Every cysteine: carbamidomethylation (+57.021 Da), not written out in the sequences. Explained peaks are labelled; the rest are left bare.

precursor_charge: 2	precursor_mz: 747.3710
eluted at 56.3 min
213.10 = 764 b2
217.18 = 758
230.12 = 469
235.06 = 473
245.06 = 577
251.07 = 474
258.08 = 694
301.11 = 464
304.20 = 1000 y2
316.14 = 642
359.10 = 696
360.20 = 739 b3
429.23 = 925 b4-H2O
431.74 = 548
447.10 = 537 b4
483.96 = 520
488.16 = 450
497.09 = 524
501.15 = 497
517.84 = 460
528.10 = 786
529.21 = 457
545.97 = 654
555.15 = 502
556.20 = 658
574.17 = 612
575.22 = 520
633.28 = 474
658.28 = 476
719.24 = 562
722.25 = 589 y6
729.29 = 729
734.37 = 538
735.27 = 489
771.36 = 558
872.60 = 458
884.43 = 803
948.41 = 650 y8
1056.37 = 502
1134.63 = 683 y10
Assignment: DPFSVLIM[+15.9949]GVDER (secure)
Calculated mass: 1492.7232 Da; Error: +2.9 ppm; Share of listed intensity explained: 25%; Bonds covered: 6 of 12; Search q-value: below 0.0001; Residues the ladder does not order: D1-P2, M8-D11, E12-R13

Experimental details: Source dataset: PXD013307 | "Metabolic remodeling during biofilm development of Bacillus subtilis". Sample organism: Bacillus subtilis subsp. subtilis NCIB 3610 = ATCC 6051 = DSM 10. Sample conditions: strain: NCIB 3610; material: pellicle biofilm cells; time: 32 h. The proteins underwent trypsin digestion. These are HCD spectra. Fragment m/z values are accurate only to about 0.5.